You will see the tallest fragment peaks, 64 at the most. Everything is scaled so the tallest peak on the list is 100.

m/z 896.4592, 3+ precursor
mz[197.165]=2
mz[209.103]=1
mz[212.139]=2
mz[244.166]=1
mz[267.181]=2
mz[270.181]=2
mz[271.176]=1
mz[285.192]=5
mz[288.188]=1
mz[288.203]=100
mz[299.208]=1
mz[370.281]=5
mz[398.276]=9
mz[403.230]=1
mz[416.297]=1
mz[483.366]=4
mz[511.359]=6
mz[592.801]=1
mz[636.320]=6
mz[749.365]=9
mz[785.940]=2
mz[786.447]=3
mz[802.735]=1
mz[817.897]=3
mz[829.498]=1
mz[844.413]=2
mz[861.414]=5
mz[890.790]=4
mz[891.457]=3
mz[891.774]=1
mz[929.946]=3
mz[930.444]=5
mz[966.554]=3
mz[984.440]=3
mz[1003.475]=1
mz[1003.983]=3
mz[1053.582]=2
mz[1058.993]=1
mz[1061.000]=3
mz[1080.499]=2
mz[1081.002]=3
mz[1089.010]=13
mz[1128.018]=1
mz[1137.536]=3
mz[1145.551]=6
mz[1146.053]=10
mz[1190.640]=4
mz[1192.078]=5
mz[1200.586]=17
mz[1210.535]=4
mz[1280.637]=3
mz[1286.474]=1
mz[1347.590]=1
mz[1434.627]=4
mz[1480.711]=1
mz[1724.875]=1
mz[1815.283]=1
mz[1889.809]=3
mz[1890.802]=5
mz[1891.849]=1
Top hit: KGVLLGNFHSHPESPSRPSQEDIR (confidence 0.99)
Modified residues: none
Explained intensity: 82%
Bond coverage: 13 of 23
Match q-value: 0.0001
Protein's organism: Roseburia intestinalis
Ion assignments: 288.203 -> y2; 1200.586 -> b22++; 1089.010 -> y19++; 1146.053 -> y20++ 13C; 398.276 -> b4; 749.365 -> y13++; 511.359 -> b5; 1145.551 -> y20++; 636.320 -> y11++; 370.281 -> a4; 285.192 -> b3; 861.414 -> y15++; 1192.078 -> b22-NH3++; 930.444 -> y16++ 13C; 483.366 -> a5; 890.790 -> p-NH3+++; 1190.640 -> b11; 929.946 -> y16++; 1003.983 -> y17++ 13C; 1081.002 -> y19-NH3++ 13C; 966.554 -> b9; 817.897 -> y14++; 844.413 -> y7; 267.181 -> b3-H2O; 1053.582 -> b10; 270.181 -> int GVL; 1080.499 -> y19-NH3++; 1003.475 -> y17++; 271.176 -> y2-NH3; 829.498 -> b8; 403.230 -> y3; 592.801 -> y10++; 1480.711 -> y13-NH3

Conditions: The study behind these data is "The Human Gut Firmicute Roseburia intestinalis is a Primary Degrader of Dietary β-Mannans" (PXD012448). The origin of the sample is Roseburia intestinalis L1-82. The sample: strain: L1-82; genome: PRJNA30005; medium: YCFA with 0.5% glucose; time: mid-exponential phase. The protease here was trypsin. Acquisition: HCD on Q Exactive.